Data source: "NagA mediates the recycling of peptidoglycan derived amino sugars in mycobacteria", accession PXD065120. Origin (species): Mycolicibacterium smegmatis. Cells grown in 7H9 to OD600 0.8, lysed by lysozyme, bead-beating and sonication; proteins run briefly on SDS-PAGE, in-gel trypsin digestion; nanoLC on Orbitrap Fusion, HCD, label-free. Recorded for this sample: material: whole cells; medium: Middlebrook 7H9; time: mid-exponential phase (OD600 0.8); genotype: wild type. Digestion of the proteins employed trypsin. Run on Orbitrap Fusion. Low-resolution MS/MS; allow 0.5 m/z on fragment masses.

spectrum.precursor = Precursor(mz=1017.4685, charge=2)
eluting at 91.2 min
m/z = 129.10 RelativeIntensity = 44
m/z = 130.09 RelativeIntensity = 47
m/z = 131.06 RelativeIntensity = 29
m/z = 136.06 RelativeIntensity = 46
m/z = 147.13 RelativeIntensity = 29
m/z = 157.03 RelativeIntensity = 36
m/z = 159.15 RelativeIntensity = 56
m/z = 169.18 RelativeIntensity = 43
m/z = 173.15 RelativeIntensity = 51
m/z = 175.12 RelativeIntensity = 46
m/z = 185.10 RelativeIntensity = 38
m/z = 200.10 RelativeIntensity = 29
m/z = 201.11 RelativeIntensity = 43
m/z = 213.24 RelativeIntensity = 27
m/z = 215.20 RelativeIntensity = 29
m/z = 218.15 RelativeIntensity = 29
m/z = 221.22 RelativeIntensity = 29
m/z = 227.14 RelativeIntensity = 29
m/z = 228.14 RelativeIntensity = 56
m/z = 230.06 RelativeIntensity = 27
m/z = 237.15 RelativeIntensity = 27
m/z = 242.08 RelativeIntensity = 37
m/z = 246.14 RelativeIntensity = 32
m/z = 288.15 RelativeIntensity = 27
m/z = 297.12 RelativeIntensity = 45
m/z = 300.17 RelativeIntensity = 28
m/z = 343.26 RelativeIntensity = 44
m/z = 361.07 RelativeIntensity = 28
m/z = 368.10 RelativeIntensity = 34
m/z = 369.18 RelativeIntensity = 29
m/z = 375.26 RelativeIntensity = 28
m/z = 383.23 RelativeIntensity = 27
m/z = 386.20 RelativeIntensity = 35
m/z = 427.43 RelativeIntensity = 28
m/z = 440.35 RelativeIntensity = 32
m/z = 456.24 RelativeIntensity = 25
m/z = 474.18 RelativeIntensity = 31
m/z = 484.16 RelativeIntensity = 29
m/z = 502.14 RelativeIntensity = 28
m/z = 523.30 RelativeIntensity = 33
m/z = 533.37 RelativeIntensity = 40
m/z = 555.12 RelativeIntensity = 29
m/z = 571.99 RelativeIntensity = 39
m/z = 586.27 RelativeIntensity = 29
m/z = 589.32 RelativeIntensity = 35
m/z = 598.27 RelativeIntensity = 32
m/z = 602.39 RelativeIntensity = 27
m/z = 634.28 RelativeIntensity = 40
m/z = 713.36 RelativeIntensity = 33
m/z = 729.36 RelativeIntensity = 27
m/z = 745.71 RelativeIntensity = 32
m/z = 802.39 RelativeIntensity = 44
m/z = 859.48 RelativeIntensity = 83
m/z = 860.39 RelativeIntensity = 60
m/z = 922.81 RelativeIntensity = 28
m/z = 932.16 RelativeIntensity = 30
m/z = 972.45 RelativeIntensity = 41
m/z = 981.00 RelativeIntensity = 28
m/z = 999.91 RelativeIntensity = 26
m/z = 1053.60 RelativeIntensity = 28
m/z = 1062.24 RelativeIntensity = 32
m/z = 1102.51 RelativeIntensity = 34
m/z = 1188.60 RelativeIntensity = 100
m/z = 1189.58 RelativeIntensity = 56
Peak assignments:
147.13 → y1 +K
533.37 → y4 +EWA
802.39 → y7 +GPD
859.48 → y8 +G
972.45 → y9 +L
1188.60 → y11 +SE
246.14 → b3 +SAS
634.28 → b7
129.10 → y1-H2O
200.10 → y2-H2O
228.14 → b3-H2O
729.36 → b8-H2O
218.15 → y2 or a3
386.20 → b5-H2O or y3-H2O
1189.58 → y11 isotope
Peptide call: SASSADDLVSELGGPDEWAK - 99%
Monoisotopic mass: 2032.9225 Da | Share of listed intensity explained: 29% | Bond coverage: 8 of 19 | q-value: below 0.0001 | From protein: Xylulose kinase (xylB, I7G1I7) | Protein positions: 95-114 | Organism: Mycolicibacterium smegmatis | Precursor neutral mass: 2032.922 Da